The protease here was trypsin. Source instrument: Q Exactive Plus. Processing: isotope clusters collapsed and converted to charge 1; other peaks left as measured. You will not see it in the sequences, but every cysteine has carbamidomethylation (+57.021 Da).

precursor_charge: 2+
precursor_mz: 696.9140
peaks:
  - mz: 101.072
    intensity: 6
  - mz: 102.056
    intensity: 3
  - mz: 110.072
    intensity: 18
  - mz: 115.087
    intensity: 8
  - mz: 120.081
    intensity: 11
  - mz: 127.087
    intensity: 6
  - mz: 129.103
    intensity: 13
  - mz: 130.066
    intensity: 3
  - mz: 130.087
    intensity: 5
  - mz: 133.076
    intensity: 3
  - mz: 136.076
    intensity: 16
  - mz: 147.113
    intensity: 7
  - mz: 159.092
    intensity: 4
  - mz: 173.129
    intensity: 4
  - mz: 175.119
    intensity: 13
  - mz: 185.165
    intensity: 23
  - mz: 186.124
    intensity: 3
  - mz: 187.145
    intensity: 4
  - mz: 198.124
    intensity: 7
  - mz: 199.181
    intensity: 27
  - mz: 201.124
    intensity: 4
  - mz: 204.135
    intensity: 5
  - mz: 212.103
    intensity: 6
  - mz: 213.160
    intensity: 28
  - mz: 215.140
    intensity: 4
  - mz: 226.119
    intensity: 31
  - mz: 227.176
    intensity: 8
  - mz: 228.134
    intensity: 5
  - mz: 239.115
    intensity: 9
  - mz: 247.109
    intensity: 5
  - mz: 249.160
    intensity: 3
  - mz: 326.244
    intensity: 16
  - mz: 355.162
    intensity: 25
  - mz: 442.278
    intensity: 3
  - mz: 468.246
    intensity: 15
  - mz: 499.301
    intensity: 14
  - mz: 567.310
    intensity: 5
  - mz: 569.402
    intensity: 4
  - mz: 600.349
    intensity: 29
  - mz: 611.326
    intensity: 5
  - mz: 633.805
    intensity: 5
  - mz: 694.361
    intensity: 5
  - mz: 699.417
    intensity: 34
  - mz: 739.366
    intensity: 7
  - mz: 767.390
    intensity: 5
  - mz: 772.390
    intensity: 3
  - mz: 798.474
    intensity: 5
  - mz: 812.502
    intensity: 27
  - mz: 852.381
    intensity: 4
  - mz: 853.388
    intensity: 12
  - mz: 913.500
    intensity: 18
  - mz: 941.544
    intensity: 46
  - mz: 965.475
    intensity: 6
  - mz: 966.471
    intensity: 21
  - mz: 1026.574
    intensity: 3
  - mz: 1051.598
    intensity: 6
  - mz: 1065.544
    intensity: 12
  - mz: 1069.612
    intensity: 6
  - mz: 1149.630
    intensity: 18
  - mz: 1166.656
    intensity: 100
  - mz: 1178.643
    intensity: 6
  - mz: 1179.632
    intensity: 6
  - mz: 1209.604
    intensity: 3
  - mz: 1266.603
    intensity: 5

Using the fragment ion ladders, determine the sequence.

The neutral mass of the precursor (m/z 696.9140, 2+) is 1391.813 Da.

y ions in order from the C-terminus, measured from water plus a proton (19.018):
y1 175.119: +156.101 = R
y? 442.278: +267.159 = a stretch of undetermined residues
y? 499.301: +57.023 = G
y? 600.349: +101.048 = T
y? 699.417: +99.068 = V
y? 812.502: +113.085 = L/I
y? 941.544: +129.042 = E
y? 1069.612: +128.068 = Q
y? 1166.656: +97.044 = P
Taking the last y ion from MH+ leaves 226.16 = possibly L/I + L/I

These steps get as far as <gap 226.16>PQELVTG<gap 267.159>R, leaving the gaps open. Read L as L or I.

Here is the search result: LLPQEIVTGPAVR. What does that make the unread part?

- LL: calculated 226.168, observed 226.16
- PAV: calculated 267.158, observed 267.159
Peptide mass: 1391.814 Da (calculated).

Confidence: 0.99
Ion assignments: Imm-Q at 101.07 | Imm-E at 102.06 | internal-VT-CO at 173.13 | y1+ at 175.12 | internal-IV-CO at 185.17 | internal-PQ-CO at 198.12 | a2+ at 199.18 | internal-VT at 201.12 | internal-IV at 213.16 | internal-PQ at 226.12 | b2+ at 227.18 | internal-PQE at 355.16 | y4+ at 442.28 | internal-LPQE at 468.25 | y5+ at 499.30 | y6+ at 600.35 | y7+ at 699.42 | y8+ at 812.50 | y9+ at 941.54 | y10-H2O+ at 1051.60 | y10+ at 1069.61 | y11-NH3+ at 1149.63 | y11+ at 1166.66